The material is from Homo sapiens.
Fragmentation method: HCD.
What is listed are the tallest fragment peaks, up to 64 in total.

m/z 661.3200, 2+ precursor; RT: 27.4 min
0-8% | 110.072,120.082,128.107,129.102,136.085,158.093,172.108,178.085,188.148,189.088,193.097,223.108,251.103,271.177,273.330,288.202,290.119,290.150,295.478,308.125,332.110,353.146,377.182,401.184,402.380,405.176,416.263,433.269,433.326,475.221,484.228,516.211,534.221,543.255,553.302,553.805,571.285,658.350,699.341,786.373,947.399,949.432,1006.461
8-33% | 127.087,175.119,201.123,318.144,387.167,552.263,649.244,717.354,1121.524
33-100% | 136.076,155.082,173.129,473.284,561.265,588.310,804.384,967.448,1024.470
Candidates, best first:
- TVPGYSEDGGALR (highly likely)
Molecular formula: C56H88N16O21 | Monoisotopic mass: 1320.6310 Da | Error: -4.2 ppm | Share of listed intensity explained: 93% | Bond coverage: 10 of 12 | Source protein: WD repeat domain phosphoinositide-interacting protein 1 (WIPI1, Q5MNZ9) | Location: 395-407 | Species: Homo sapiens | Observed mass: 1320.625 Da
Interpreted peaks:
mz,ion
175.119,y1 +R
288.202,y2 +L
416.263,y4 +GA
473.284,y5 +G
588.310,y6 +D
717.354,y7 +E
804.384,y8 +S
967.448,y9 +Y
484.228,y9 2+
1024.470,y10 +G
1121.524,y11 +P
561.265,y11 2+
201.123,b2 +TV
158.093,y1-NH3
271.177,y2-NH3
571.285,y6-NH3
699.341,y7-H2O
786.373,y8-H2O
949.432,y9-H2O
475.221,y9-H2O 2+
1006.461,y10-H2O
552.263,y11-H2O 2+
173.129,a2
127.087,PG-CO internal
155.082,PG internal
223.108,YS-CO internal
251.103,YS internal
308.125,GYS internal
318.144,PGY internal
332.110,SED internal
405.176,PGYS internal
534.221,PGYSE internal
649.244,PGYSED internal
136.076,imm. Y